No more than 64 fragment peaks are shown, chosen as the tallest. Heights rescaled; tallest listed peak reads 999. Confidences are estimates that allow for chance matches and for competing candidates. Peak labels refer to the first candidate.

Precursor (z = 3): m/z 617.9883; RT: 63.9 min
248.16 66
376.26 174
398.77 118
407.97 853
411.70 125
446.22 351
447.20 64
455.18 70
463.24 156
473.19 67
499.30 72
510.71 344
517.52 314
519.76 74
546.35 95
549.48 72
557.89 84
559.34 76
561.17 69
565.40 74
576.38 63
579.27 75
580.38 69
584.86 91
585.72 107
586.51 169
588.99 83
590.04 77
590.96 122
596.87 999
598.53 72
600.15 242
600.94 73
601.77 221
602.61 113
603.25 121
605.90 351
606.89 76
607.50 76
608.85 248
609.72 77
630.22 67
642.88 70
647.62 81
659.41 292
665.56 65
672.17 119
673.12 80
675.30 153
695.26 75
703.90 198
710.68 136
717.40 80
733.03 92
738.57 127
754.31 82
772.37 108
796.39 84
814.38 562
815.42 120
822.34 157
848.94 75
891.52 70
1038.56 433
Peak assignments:
ion	m/z
y3 +TK[Acetyl]R	446.22
y5 +LA	630.22
y6 +S	717.40
y7 +P	814.38
y7^2+	407.97
b2 +[TMT6plex]-C[Carbamidomethyl]G	447.20
b3 +V	546.35
b4 +E	675.30
b5 +F	822.34
b5^2+	411.70
b7 +SE	1038.56
b7^2+	519.76
b12^2+	754.31
y4-18	499.30
y7-18	796.39
y7-18^2+	398.77
b7-18^2+	510.71
b8-18^2+	559.34
b10-18^2+	659.41
y8-18^2+ or y12-18^3+	463.24
y7 iso1	815.42
Candidate: [TMT6plex]-C[Carbamidomethyl]GVEFSEPSLATK[Acetyl]R (prob. 0.99)
Mods: a TMT 6/10/11-plex tag on the N-terminus, carbamidomethylation on C1 and acetylation on K13
Mass error: +1.7 ppm
Explained intensity: 43%
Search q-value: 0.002
Protein match: Mitotic deacetylase-associated SANT domain protein (MIDEAS, Q6PJG2)
Position in protein: 502-515
Organism: Homo sapiens
Measured neutral mass: 1850.943 Da

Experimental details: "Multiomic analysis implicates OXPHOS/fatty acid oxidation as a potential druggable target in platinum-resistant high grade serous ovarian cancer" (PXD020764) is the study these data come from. Biological source: Homo sapiens. The protein sample was treated with trypsin for digestion. These are CID spectra acquired on Orbitrap Fusion. Fragment m/z values are accurate only to about 0.5.